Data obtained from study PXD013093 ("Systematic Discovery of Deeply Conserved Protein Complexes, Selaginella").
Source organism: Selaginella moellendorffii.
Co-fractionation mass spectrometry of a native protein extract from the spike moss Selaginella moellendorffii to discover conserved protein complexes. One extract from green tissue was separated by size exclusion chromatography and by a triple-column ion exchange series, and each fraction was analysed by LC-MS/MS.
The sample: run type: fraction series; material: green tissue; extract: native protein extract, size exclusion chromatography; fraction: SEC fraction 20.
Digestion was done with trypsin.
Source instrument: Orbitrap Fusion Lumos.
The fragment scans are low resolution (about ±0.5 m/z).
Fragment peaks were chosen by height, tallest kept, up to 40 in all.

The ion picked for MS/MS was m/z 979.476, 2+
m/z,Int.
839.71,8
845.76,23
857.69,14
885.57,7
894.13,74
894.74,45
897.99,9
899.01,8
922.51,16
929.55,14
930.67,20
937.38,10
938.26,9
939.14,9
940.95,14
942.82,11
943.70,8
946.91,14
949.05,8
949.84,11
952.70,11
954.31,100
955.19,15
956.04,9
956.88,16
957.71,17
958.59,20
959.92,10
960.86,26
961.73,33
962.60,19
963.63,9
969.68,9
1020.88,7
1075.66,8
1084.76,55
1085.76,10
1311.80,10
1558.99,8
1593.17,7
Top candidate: NGPPPPSGGLPGTENADQPR, leaning
Fragment annotation: 930.67 [y8], 1084.76 [y10], 1311.80 [y13], 1593.17 [y16], 845.76 [y17^2], 894.13 [y18^2], 1558.99 [b17], 969.68 [y9-18], 857.69 [b10-17], 1085.76 [y10 13C]